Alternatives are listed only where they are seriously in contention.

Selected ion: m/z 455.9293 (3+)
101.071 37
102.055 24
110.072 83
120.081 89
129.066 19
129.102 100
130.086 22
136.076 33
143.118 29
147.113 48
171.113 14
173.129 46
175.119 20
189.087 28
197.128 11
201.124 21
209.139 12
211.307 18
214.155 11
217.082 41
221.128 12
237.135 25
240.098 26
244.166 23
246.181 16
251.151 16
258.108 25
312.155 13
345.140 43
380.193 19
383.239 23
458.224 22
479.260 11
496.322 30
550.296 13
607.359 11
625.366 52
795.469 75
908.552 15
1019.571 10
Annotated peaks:
ion	m/z
y1 +K	147.11
y2 +V	246.18
y3 +H	383.24
y4 +L	496.32
y5 +E	625.37
y7 +GI	795.47
y8 +L	908.55
b2 +LS	201.12
b4 +EQ	458.22
y1-H2O	129.10
y1-NH3	130.09
y5-H2O	607.36
b3-H2O	312.16
a2	173.13
int LG-CO	143.12
int LG	171.11
int SE-CO	189.09
int HV-CO	209.14
int SE	217.08
int HV	237.14
int EQ-H2O	240.10
int LH	251.15
int EQ	258.11
int SEQ	345.14
int ELH	380.19
int ELHV	479.26
Imm-Q	101.07
Imm-E	102.06
Imm-H	110.07
Best candidate: LSEQLGIELHVK (confident, 99%)
Theoretical neutral mass: 1364.7664 Da
Precursor mass error: -0.2 ppm
Matched intensity: 78%
Organism: Bacillus subtilis
Residues whose order the peaks leave open: L1-S2, E3-Q4, G6-I7

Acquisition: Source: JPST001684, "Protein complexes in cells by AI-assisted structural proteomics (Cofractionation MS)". Sample: Bacillus subtilis subsp. subtilis str. 168. Sample conditions: strain: 168. Protease for the digest: trypsin. Mass spectrometer: Q Exactive.